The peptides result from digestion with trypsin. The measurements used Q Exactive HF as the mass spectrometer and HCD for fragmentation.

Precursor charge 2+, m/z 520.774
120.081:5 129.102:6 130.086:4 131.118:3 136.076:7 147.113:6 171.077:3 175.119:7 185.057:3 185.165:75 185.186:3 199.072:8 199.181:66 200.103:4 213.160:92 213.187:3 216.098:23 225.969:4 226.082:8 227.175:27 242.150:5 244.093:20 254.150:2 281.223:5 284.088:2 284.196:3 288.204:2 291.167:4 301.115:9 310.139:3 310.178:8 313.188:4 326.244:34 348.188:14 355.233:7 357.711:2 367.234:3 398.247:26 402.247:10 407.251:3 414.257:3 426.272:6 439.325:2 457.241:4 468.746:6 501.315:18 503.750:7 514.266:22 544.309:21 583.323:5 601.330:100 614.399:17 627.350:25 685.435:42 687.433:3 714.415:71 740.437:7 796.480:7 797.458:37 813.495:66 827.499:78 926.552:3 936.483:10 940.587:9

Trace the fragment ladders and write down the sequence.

Charge 2+ and m/z 520.774 put the neutral mass of the precursor at 1039.533 Da.

The y series is read from the C-terminus and starts from water plus a proton (19.018):
y1 147.113: +128.095 = K
y2 310.178: +163.065 = Y
y3 457.241: +147.063 = F
y4 514.266: +57.025 = G
y5 627.350: +113.084 = L/I
y6 740.437: +113.087 = L/I
y7 797.458: +57.021 = G
From the last y ion to the intact peptide (MH+): 243.08 = a gap (could be D + Q, or E + N, or G + W, in either order)

b-ion ladder, read starting at the N-terminus, from a single proton (1.007):
b2 244.093: +243.086 = a gap (could be D + Q, or E + N, or G + W, in either order)
b3 301.115: +57.022 = G

These steps get as far as <gap 243.086>GLLGFYK, leaving the gaps open. Any L could be I.

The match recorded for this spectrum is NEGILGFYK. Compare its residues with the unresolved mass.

243.086 = NE (calculated 243.086)
The peptide's calculated mass is 1039.534 Da.

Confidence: 0.99
Assigned peaks: [(797.458, "y7"), (627.350, "y5"), (216.098, "a2"), (514.266, "y4"), (244.093, "b2"), (301.115, "b3"), (310.178, "y2"), (226.082, "b2-H2O"), (136.076, "immonium Y"), (740.437, "y6"), (147.113, "y1"), (129.102, "y1-H2O"), (120.081, "immonium F"), (457.241, "y3"), (130.086, "y1-NH3"), (284.088, "b3-NH3")]
Further peaks fit a co-eluting peptide: VLLLGPVGSGK/2 at m/z 520.33, with b2 213.160, y3 291.167, b3 326.244, y4 348.188, b4 439.325, y6 544.309, y7 601.330, y8 714.415, y9 827.499, y10 940.587